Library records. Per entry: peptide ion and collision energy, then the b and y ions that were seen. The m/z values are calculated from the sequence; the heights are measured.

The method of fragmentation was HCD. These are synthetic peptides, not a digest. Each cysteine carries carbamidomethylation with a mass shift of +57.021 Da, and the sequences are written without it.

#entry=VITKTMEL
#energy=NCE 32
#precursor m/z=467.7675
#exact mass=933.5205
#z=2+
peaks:
132.102	31 y1+
213.160	31 b2+
261.145	11 y2+
314.207	2 b3+
392.185	5 y3+
442.302	2 b4+
493.233	9 y4+
543.350	7 b5+
621.328	18 y5+
674.391	4 b6+
722.375	100 y6+
803.433	5 b7+
835.459	15 y7+

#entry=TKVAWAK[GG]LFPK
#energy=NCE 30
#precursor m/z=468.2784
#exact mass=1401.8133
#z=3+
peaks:
147.113	23 y1+
230.150	16 b2+
244.166	100 y2+
293.671	3 b5++
329.218	7 b3+
373.732	5 y5++
391.234	31 y3+
400.255	13 b4+
409.250	6 y6++
450.259	3 b7++
502.290	9 y7++
504.318	23 y4+
537.808	5 y8++
580.335	2 b9++
586.335	12 b5+
587.343	5 y9++
651.390	3 y10++
657.372	13 b6+
746.456	16 y5+
817.493	17 y6+
899.510	4 b7+
1003.572	7 y7+
1012.594	3 b8+

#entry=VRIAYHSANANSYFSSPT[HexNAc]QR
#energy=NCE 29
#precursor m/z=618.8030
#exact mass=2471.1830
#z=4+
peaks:
175.119	9 y1+
303.178	2 y2+
352.682	2 y4++
370.714	17 b6++
414.230	26 b7++
428.886	6 b12+++
440.298	3 b4+
449.748	12 b8++
506.770	58 b9++
542.288	66 b10++
561.274	2 b15+++
599.310	71 b11++
603.361	16 b5+
642.826	100 b12++
704.357	31 y4+
724.357	41 b13++
740.420	19 b6+
791.389	14 y5+
797.892	29 b14++
827.452	10 b7+
841.408	9 b15++
878.421	24 y6+
884.924	3 b16++
898.489	7 b8+
1012.532	3 b9+
1025.490	10 y7+
1083.569	6 b10+
1188.553	7 y8+
1197.612	2 b11+

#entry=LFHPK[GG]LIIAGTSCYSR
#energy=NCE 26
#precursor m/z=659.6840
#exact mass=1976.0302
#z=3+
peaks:
175.119	5 y1+
261.160	5 b2+
262.151	3 y2+
293.126	1 y4++
336.642	3 y5++
387.166	4 y6++
398.219	24 b3+
415.677	3 y7++
425.214	8 y3+
425.750	11 b6++
451.195	6 y8++
482.292	31 b7++
507.737	6 y9++
538.834	22 b8++
574.353	16 b9++
585.245	15 y4+
602.864	6 b10++
653.388	3 b11++
672.277	30 y5+
737.409	7 b5+
773.325	20 y6+
790.417	12 y13++
830.346	100 y7+
850.493	22 b6+
858.451	3 b14++
858.946	5 y14++
901.383	84 y8+
932.480	2 y15++
963.577	44 b7+
1014.467	24 y9+
1076.661	17 b8+
1127.551	3 y10+
1147.699	4 b9+

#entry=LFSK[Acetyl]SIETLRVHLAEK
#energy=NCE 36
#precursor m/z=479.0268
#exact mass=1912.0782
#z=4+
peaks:
147.113	49 y1+
261.160	22 b2+
276.155	27 y2+
299.171	28 y5++
347.193	50 y3+
348.192	10 b3+
356.217	3 y9+++
460.277	24 y4+
483.298	8 y8++
522.638	7 y13+++
533.822	24 y9++
597.336	21 y5+
598.343	52 y10++
605.329	2 b5+
654.885	28 y11++
696.404	4 y6+
698.401	100 y12++
718.413	8 b6+
783.454	14 y13++
783.954	8 b13++
826.970	10 y14++
852.505	7 y7+
965.589	6 y8+
1066.637	15 y9+
1195.679	14 y10+
1395.795	3 y12+